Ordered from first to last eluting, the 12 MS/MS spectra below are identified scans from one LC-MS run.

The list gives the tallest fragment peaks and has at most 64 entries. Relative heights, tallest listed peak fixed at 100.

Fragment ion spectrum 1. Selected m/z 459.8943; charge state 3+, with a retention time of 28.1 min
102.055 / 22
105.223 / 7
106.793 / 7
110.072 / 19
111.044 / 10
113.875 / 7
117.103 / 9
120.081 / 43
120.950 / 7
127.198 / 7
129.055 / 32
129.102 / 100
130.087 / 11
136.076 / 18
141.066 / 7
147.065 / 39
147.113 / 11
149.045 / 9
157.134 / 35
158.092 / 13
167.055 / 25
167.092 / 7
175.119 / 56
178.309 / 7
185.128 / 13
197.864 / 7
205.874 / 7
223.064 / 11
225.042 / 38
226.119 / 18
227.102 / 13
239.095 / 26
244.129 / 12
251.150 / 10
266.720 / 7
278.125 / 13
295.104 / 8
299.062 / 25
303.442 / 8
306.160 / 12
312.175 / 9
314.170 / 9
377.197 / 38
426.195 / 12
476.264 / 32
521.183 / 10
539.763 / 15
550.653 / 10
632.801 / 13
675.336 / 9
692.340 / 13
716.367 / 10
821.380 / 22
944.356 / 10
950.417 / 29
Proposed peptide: LADKEESEVAMR 99%
Monoisotopic mass: 1376.6606 Da
Precursor error: +0.4 ppm
Cleavages seen: 10 of 11
Species: Sus scrofa
Order not shown by the fragments: S7-E8
Fragment assignments:
175.119 y1
377.197 y3
157.134 a2
476.264 y4
950.417 y8
821.380 y7
102.055 immonium E
539.763 y9 2+
185.128 b2
158.092 y1-NH3
632.801 y11 2+
692.340 y6
306.160 y2

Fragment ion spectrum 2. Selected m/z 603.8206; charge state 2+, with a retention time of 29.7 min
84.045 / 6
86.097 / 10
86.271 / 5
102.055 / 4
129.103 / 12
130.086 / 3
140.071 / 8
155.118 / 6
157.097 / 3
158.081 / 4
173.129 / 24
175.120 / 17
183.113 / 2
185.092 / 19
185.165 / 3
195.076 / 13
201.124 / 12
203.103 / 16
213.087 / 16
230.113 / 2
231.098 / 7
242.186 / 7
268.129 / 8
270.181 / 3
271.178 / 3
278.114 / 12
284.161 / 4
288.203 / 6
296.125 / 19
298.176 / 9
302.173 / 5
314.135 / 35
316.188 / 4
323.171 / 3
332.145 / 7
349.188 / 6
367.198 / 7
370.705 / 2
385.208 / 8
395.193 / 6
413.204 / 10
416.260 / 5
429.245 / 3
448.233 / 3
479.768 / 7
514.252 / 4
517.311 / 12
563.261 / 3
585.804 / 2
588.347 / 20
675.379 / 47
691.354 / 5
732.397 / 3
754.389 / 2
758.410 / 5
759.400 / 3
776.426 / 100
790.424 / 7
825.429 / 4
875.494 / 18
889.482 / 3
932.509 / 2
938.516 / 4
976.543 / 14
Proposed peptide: ETTVTSATQIR 99%
Monoisotopic mass: 1205.6252 Da
Precursor error: +1.2 ppm
Cleavages seen: 9 of 10
Order not shown by the fragments: E1-T2
Fragment assignments:
776.426 y7
675.379 y6
314.135 b3-H2O
173.129 internal TV-CO
588.347 y5
875.494 y8
175.120 y1
213.087 b2-H2O
203.103 a2
976.543 y9
201.124 internal TV
517.311 y4
413.204 b4-H2O
86.097 immonium L/I
332.145 b3
231.098 b2
479.768 y9-H2O 2+
288.203 y2
84.045 immonium E-H2O
758.410 y7-H2O
416.260 y3
302.173 internal TTV
102.055 a1
514.252 b5-H2O
284.161 internal TTV-H2O
271.178 y2-NH3
759.400 y7-NH3
429.245 y8-H2O 2+
183.113 internal TV-H2O
230.113 internal TQ
Apparently also in the isolation window: TTLVVKDC(+57.02)IR/2 at m/z 602.84, with b3 316.188, y3 448.233, y4 563.261, y5 691.354, y6 790.424

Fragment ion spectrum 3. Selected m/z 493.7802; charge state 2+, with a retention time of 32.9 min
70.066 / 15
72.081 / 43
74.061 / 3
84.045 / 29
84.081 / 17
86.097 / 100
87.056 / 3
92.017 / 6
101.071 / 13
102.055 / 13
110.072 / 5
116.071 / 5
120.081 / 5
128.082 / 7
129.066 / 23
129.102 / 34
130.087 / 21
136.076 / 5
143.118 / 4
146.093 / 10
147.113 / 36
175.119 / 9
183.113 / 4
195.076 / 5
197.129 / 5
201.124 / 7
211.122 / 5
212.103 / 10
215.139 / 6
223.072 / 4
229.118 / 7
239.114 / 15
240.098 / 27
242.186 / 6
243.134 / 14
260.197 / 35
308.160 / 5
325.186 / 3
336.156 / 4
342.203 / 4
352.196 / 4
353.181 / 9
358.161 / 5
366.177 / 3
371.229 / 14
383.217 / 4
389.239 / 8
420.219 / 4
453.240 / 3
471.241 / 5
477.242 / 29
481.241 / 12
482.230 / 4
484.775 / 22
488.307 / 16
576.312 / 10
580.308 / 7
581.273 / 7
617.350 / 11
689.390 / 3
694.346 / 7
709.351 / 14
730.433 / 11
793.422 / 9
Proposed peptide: QQLEVELK 99%
Monoisotopic mass: 985.5444 Da
Precursor error: +1.5 ppm
Cleavages seen: 6 of 7
Order not shown by the fragments: none
Fragment assignments:
86.097 immonium L/I
72.081 immonium V
147.113 y1
260.197 y2
129.102 y1-H2O
84.045 immonium E-H2O
240.098 b2-NH3
484.775 prec-H2O 2+
130.087 y1-NH3
84.081 immonium K-NH3
488.307 y4
239.114 b2-H2O
243.134 internal LE
371.229 y3-H2O
709.351 b6-H2O
102.055 immonium E
101.071 a1
481.241 b4-H2O
730.433 y6
617.350 y5
353.181 b3-NH3
389.239 y3
229.118 internal EV
201.124 internal EV-CO
580.308 b5-H2O
215.139 internal LE-CO
242.186 y2-H2O
471.241 internal LEVE
358.161 internal EVE
342.203 internal LEV
352.196 b3-H2O

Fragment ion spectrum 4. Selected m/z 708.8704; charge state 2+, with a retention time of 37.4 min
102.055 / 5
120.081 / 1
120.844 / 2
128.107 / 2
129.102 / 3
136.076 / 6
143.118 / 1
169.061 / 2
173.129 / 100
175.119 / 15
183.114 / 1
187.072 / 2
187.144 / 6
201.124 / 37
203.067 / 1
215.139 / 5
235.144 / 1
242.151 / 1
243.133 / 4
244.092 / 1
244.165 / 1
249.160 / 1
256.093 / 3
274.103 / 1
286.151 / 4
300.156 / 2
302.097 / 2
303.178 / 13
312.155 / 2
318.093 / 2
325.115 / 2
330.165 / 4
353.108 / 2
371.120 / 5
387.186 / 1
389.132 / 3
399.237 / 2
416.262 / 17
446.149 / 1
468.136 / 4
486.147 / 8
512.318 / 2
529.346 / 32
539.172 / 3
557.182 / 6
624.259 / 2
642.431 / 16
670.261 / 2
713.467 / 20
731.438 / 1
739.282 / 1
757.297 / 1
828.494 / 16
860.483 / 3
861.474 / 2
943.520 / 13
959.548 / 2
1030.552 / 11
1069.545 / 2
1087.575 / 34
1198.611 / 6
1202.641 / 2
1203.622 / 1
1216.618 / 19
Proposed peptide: SLEGSDDAILLQR 99%
Monoisotopic mass: 1415.7256 Da
Precursor error: +0.4 ppm
Cleavages seen: 11 of 12
Order not shown by the fragments: S1-L2
Fragment assignments:
173.129 a2
201.124 b2
1087.575 y10
529.346 y4
713.467 y6
1216.618 y11
416.262 y3
828.494 y7
642.431 y5
175.119 y1
303.178 y2
943.520 y8
1030.552 y9
1198.611 y11-H2O
102.055 immonium E
330.165 b3
286.151 y2-NH3
243.133 internal LE
256.093 internal EGS-H2O
389.132 internal EGSD
169.061 internal EG-H2O
187.072 internal EG
399.237 y3-NH3
300.156 internal LEG
512.318 y4-NH3
318.093 internal SDD
302.097 internal DDA
312.155 b3-H2O
203.067 internal SD
242.151 internal LQ
757.297 b8-H2O
183.114 b2-H2O
387.186 b4
274.103 internal EGS
Apparently also in the isolation window: TINEVETQILTR/2 at m/z 708.89, with b2 215.139, y6 731.438, y7 860.483, y8 959.548, y10 1202.641

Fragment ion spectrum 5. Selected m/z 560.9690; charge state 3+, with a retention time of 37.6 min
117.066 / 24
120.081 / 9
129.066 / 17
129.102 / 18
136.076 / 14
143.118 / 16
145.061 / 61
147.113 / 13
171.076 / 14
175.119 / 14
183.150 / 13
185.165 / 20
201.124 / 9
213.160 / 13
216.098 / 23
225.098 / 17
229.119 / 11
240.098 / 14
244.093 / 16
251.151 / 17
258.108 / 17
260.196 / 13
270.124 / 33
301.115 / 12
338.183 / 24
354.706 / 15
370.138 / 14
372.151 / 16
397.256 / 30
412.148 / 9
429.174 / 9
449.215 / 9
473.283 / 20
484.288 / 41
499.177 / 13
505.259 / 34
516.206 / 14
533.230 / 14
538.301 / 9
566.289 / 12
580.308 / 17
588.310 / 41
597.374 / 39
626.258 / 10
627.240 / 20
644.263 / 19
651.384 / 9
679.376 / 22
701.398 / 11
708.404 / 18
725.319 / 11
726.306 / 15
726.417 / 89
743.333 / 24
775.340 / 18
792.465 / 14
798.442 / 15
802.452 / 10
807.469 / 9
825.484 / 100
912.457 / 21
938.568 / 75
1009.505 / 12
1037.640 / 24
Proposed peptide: SGAGNEQVLVELSHLK 99%
Monoisotopic mass: 1679.8842 Da
Precursor error: +0.5 ppm
Cleavages seen: 12 of 15
Species: Sus scrofa
Order not shown by the fragments: S1-G2, G4-E6
Fragment assignments:
825.484 y7
726.417 y6
938.568 y8
145.061 b2
484.288 y4
597.374 y5
397.256 y3
338.183 internal LSH
1037.640 y9
743.333 b8
117.066 a2
216.098 b3
185.165 internal VL-CO
627.240 b7-NH3
644.263 b7
708.404 y6-H2O
129.102 y1-H2O
225.098 internal SH
258.108 internal EQ
251.151 internal HL
129.066 internal GA
244.093 internal NE
372.151 internal NEQ
354.706 y6-H2O 2+
726.306 b8-NH3
516.206 b6
370.138 b5-NH3
240.098 internal EQ-H2O
147.113 y1
213.160 internal VL
260.196 y2
499.177 b6-NH3
301.115 internal GNE
725.319 b8-H2O
229.119 internal VE
626.258 b7-H2O
807.469 y7-H2O
429.174 internal GNEQ
201.124 internal LS

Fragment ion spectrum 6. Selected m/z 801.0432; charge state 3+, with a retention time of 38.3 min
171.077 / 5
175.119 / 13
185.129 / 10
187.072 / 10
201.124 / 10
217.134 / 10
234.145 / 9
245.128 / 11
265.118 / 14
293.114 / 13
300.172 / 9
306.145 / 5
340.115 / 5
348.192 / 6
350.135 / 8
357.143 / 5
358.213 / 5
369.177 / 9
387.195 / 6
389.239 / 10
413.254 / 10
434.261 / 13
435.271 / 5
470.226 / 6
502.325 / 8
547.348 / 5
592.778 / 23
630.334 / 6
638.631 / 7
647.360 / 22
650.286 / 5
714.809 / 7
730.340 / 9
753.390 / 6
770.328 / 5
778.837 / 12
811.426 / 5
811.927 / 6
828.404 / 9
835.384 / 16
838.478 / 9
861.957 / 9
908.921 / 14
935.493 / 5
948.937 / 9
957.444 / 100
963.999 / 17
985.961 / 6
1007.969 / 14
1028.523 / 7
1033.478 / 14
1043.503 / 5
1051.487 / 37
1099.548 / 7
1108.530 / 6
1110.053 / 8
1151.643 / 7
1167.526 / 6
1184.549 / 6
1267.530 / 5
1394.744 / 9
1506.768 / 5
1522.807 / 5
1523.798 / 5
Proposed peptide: ADISTPFLQEDYMQDSQTRR 99%
Monoisotopic mass: 2400.1016 Da
Precursor error: +2.6 ppm
Cleavages seen: 12 of 19
Order not shown by the fragments: A1-D2, Y12-D15, S16-R19
Fragment assignments:
957.444 y15 2+
1051.487 y17 2+
592.778 y9 2+
647.360 y5
835.384 y13 2+
908.921 y14 2+
1007.969 y16 2+
175.119 y1
778.837 y12 2+
245.128 internal PF
187.072 b2
201.124 internal IS
217.134 internal PF-CO
948.937 y15-NH3 2+
730.340 internal PFLQED
369.177 b4-H2O
714.809 y11 2+
1184.549 y9
1167.526 y9-NH3
630.334 y5-NH3
470.226 b5-H2O
650.286 y10 2+
770.328 y12-NH3 2+
358.213 internal PFL
Apparently also in the isolation window: AIYEGFTVQNEANKYQISLSK/3 at m/z 801.75, with b2 185.129, y2 234.145, b3 348.192, y4 434.261, y5 547.348, y10 1151.643

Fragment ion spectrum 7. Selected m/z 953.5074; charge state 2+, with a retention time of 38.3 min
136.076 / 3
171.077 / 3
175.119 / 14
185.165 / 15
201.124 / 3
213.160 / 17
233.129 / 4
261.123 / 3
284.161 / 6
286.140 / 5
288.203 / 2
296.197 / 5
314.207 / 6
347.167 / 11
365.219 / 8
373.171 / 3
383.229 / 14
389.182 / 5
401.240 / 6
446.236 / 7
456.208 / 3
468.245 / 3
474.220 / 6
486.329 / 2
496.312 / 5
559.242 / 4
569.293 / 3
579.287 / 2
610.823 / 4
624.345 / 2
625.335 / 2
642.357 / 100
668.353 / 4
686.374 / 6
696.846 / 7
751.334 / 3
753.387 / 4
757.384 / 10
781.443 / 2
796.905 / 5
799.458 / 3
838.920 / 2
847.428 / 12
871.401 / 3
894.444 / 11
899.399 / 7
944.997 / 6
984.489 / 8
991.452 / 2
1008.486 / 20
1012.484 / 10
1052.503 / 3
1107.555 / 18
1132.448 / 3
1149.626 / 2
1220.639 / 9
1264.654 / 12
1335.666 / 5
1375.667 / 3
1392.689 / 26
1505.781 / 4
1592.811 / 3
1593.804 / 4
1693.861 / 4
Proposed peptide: LVTSIGDIVNHDPVVGDR 99%
Monoisotopic mass: 1904.9956 Da
Precursor error: +2.4 ppm
Cleavages seen: 14 of 17
Order not shown by the fragments: L1-V2, P13-V14, G16-D17
Fragment assignments:
642.357 y6
1392.689 y13
1008.486 y9
1107.555 y10
213.160 b2
185.165 a2
383.229 b4-H2O
175.119 y1
1264.654 b12
847.428 y16 2+
347.167 y3
894.444 y8
757.384 y7
1220.639 y11
446.236 y4
696.846 y13 2+
686.374 b7
314.207 b3
944.997 prec-NH3 2+
401.240 b4
296.197 b3-H2O
796.905 y15 2+
496.312 b5-H2O
1335.666 y12
286.140 internal IGD
610.823 y11 2+
1505.781 y14
753.387 y14 2+
1693.861 y16
1593.804 y15 M+1
1592.811 y15
201.124 internal VT
373.171 internal SIGD
1375.667 y13-NH3
799.458 b8
468.245 internal PVVGD
625.335 y6-NH3
1149.626 b11
991.452 y9-NH3
838.920 y16-NH3 2+
624.345 y6-H2O
781.443 b8-H2O

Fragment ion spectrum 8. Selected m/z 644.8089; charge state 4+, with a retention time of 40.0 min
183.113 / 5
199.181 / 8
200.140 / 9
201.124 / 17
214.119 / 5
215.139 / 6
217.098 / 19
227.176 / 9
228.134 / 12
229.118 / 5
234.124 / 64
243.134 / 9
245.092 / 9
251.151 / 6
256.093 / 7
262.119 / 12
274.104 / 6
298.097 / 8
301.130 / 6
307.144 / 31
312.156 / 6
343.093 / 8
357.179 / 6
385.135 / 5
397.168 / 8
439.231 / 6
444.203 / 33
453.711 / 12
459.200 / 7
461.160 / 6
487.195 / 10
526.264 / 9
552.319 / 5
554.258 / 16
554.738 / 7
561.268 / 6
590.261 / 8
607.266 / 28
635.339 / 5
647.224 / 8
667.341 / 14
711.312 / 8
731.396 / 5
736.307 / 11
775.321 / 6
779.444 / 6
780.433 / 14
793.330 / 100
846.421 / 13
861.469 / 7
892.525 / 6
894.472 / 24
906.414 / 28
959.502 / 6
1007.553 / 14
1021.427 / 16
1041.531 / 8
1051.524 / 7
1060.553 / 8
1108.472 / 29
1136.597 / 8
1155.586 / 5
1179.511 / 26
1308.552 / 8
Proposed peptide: NFDTSLHILNLEASDIGEYHC(+57.02)K 99%
Monoisotopic mass: 2575.2013 Da
Precursor error: +2.0 ppm
Cleavages seen: 12 of 21
Order not shown by the fragments: N1-F2, D3-L9, S14-D15, C21-K22
Fragment assignments:
793.330 y6
234.124 a2
444.203 y3
307.144 y2
1108.472 y9
906.414 y7
607.266 y4
1179.511 y10
201.124 internal SL
453.711 y7 2+
228.134 internal LN
262.119 b2
736.307 y5
487.195 internal GEYH
227.176 internal IL
243.134 internal LE
200.140 internal LN-CO
245.092 b2-NH3
298.097 internal HC(+57.02)
1308.552 y11
590.261 y10 2+
199.181 internal IL-CO
397.168 y6 2+
1041.531 b9
256.093 internal ASD-H2O
554.738 y9 2+
274.104 internal ASD
439.231 internal TSLH
301.130 internal YH
775.321 y6-H2O
251.151 internal LH
461.160 internal YHC(+57.02)
215.139 internal LE-CO
357.179 internal NLE
229.118 internal DI
1155.586 b10
183.113 internal SL-H2O

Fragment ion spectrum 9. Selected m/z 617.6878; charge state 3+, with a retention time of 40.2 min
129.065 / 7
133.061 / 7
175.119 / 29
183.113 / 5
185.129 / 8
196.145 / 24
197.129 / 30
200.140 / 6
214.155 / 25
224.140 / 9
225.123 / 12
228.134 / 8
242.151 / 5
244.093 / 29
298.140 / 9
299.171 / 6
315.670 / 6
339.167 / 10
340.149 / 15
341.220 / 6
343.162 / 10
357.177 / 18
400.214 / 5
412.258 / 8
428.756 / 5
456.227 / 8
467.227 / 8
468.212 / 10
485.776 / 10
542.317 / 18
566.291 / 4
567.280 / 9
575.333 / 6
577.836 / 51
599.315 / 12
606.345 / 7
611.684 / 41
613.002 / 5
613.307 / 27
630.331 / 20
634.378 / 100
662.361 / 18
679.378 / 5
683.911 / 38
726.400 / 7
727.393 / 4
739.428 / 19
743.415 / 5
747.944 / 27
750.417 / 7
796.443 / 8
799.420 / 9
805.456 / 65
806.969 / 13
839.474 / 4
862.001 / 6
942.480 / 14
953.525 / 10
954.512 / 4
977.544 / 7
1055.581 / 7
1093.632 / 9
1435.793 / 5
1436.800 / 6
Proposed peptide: QLDQVIAINLLPSRDR 99%
Monoisotopic mass: 1850.0374 Da
Precursor error: +2.3 ppm
Cleavages seen: 12 of 15
Order not shown by the fragments: P12-D15
Fragment assignments:
634.378 y11 2+
805.456 y14 2+
577.836 y10 2+
611.684 prec-H2O 3+
683.911 y12 2+
244.093 internal DQ
175.119 y1
747.944 y13 2+
613.307 y5-NH3
214.155 a2
630.331 y5
739.428 y13-NH3 2+
357.177 b3
542.317 y9 2+
340.149 b3-NH3
225.123 b2-NH3
468.212 b4-NH3
339.167 b3-H2O
953.525 y8-NH3
343.162 internal DQV
485.776 y8 2+
567.280 b5-NH3
224.140 b2-H2O
185.129 internal IA
467.227 b4-H2O
412.258 internal QVIA
228.134 internal QV
796.443 y14-H2O 2+
750.417 b7-H2O
726.400 y6-NH3
977.544 b9-H2O
341.220 internal QVI
200.140 internal QV-CO
862.001 y15 2+
315.670 y5 2+
299.171 internal AIN
679.378 b6-H2O
743.415 y6
428.756 y7 2+
242.151 b2
566.291 b5-H2O
839.474 y7-NH3
Apparently also in the isolation window: RLDVDITELHSWITR/3 at m/z 618.67, with y4 575.333, b5 599.315, y5 662.361, y6 799.420, b9 1055.581

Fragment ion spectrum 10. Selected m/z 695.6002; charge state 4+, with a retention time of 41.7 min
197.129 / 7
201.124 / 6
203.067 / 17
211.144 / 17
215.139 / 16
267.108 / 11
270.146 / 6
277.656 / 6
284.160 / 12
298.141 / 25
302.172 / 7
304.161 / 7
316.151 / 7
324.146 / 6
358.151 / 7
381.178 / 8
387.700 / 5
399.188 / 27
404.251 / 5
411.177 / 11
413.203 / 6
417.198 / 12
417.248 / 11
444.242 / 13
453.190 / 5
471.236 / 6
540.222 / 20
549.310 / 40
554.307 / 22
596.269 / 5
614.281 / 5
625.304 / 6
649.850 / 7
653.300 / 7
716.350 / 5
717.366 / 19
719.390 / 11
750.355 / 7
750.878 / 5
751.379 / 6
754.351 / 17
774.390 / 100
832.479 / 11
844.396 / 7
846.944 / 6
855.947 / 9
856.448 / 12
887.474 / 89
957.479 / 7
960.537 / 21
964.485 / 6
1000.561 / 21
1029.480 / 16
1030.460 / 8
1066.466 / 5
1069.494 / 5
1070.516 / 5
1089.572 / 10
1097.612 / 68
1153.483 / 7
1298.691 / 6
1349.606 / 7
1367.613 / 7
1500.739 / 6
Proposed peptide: DSITISWHEPLSDGGSPILGYHIER 99%
Monoisotopic mass: 2778.3613 Da
Precursor error: +3.7 ppm
Cleavages seen: 14 of 24
Order not shown by the fragments: D1-S2, I5-E9, P10-L11, S12-D13, G14-S16, E24-R25
Fragment assignments:
774.390 y6
887.474 y7
1097.612 y9
549.310 y9 2+
399.188 b4-H2O
298.141 b3-H2O
554.307 y4
1000.561 y8
540.222 internal SWHE
717.366 y5
203.067 b2
211.144 internal PL
215.139 internal IT
444.242 y7 2+
284.160 internal SIT-H2O
417.198 b4
856.448 y16 2+ M+1
267.108 internal HE
411.177 internal SWH
417.248 y3
855.947 y16 2+
316.151 b3
649.850 y12 2+
358.151 internal GYH
302.172 internal SIT
304.161 y2
197.129 internal IT-H2O
277.656 y4 2+
1298.691 y12
324.146 internal WH
471.236 internal LGYH
1500.739 y14
751.379 y14 2+ M+1
846.944 y16-H2O 2+
413.203 internal PLSD
201.124 internal SI
750.878 y14 2+
453.190 internal WHE
1069.494 b9
387.700 y6 2+

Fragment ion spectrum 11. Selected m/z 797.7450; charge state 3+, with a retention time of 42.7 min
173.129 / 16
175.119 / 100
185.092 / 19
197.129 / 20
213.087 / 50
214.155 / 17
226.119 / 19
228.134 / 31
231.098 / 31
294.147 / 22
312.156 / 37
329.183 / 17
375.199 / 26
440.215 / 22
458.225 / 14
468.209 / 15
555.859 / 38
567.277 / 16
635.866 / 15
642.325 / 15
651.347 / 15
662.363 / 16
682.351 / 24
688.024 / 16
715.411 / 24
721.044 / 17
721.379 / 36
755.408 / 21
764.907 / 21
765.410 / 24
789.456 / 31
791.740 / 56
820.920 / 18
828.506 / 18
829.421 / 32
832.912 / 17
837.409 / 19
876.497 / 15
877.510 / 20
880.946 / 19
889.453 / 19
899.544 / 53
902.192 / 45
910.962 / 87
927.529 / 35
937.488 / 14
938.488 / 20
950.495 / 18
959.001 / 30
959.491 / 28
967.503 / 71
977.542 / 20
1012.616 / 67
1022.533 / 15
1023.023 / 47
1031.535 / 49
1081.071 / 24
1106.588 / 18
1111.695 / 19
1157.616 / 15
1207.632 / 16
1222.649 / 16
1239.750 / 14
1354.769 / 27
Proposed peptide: ETVQLYEEEVRELEEALRR 90%
Monoisotopic mass: 2390.2078 Da
Precursor error: +2.3 ppm
Cleavages seen: 7 of 18
Order not shown by the fragments: E1-T2, Y6-E7, V10-R18
Fragment assignments:
175.119 y1
910.962 y14 2+
967.503 y15 2+
791.740 prec-H2O 3+
213.087 b2-H2O
1031.535 y16 2+
1023.023 y16-NH3 2+
312.156 b3-H2O
721.379 y17 3+ M+1
231.098 b2
228.134 internal VQ
765.410 y12 2+ M+1
1081.071 y17 2+
440.215 b4-H2O
764.907 y12 2+
820.920 y13-NH3 2+
721.044 y17 3+
329.183 internal TVQ
688.024 y16 3+
1022.533 y16-H2O 2+
635.866 y10 2+
458.225 b4

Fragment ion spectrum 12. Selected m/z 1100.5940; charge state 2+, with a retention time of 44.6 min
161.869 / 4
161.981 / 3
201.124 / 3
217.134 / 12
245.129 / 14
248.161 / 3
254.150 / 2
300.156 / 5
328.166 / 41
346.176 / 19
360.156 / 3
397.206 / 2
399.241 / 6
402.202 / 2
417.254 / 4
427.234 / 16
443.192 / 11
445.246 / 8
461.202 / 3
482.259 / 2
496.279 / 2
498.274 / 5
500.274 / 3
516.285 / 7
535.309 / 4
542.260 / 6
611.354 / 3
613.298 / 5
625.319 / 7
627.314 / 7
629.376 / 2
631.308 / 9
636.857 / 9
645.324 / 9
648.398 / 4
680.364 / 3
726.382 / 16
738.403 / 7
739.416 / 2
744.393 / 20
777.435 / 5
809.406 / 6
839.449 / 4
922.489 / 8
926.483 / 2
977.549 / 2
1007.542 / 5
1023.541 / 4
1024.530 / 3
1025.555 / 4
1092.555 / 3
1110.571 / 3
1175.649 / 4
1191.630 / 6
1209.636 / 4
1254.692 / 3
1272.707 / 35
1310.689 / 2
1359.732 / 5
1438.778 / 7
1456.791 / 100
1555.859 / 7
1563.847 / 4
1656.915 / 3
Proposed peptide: ALDPFTVPSPPTSLEITSVTK 99%
Monoisotopic mass: 2199.1675 Da
Precursor error: +2.7 ppm
Cleavages seen: 13 of 20
Order not shown by the fragments: A1-D3, P11-T12, S13-L14, T17-V19, T20-K21
Fragment assignments:
1456.791 y14
328.166 internal PFT-H2O
1272.707 y12
744.393 b7
346.176 internal PFT
726.382 b7-H2O
245.129 internal PF
217.134 internal PF-CO
645.324 b6
636.857 y12 2+
445.246 internal PFTV
1555.859 y15
627.314 b6-H2O
625.319 internal PPTSLE
1438.778 y14-H2O
300.156 b3
1359.732 y13
777.435 y7
648.398 y6
535.309 y5
1175.649 y11
360.156 internal DPF
1656.915 y16
461.202 internal DPFT
1254.692 y12-H2O
201.124 internal TV
248.161 y2
977.549 y9
496.279 internal PPTSL
397.206 b4

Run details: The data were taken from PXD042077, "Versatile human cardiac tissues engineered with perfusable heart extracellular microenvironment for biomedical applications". The sample material stems from Sus scrofa domesticus. Sample conditions: material: decellularized heart extracellular matrix hydrogel. For digestion, trypsin was used. MS2 spectra: HCD, acquired on Q Exactive HF.